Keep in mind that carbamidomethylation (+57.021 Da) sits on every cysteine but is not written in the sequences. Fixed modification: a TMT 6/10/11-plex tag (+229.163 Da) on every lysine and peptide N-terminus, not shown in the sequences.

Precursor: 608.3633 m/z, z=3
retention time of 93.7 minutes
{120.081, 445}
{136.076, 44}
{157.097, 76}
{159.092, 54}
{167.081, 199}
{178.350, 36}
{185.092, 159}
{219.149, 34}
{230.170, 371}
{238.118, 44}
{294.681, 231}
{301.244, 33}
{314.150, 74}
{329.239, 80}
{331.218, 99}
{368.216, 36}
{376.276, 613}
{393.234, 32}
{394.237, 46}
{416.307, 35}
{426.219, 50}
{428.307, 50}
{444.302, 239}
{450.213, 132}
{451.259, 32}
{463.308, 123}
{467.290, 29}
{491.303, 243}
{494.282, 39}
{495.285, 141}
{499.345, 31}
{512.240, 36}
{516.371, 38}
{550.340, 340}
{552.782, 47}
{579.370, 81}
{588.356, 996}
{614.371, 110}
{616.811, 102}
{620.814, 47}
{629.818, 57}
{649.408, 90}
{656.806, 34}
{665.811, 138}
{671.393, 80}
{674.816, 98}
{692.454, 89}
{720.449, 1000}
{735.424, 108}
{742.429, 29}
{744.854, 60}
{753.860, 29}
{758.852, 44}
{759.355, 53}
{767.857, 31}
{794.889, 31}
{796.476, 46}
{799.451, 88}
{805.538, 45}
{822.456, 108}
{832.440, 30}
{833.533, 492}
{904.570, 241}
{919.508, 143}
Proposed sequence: TLYLLAPSFPDK
Confidence: 0.99
Other possibilities: none found
Molecular formula: C82[13C]8H141N15[15N]2O22 | Calculated mass: 1822.0646 Da | Cleavages seen: 10 of 11 | Measured neutral mass: 1822.068 Da
Peak identities:
| m/z | ion |
|---|---|
| 120.081 | imm F |
| 136.076 | imm Y |
| 157.097 | int(PS-CO) |
| 167.081 | int(PS-H2O) |
| 185.092 | int(PS) |
| 230.170 | intact tag |
| 294.681 | y3^2 |
| 331.218 | b1 |
| 368.216 | y4^2 |
| 376.276 | y1 |
| 416.307 | a2 |
| 444.302 | b2 |
| 491.303 | y2 |
| 579.370 | a3 |
| 588.356 | y3 |
| 692.454 | a4 |
| 720.449 | b4 |
| 735.424 | y4 |
| 805.538 | a5 |
| 822.456 | y5 |
| 833.533 | b5 |
| 904.570 | b6 |
| 919.508 | y6 |

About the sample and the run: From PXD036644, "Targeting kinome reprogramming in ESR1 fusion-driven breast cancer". Species in the dataset: Homo sapiens and Mus musculus. Sample details: material: patient-derived xenograft tumor; clinical group: ER-positive breast cancer; fraction: 05. Digestion: trypsin. Setup: LTQ Orbitrap, HCD.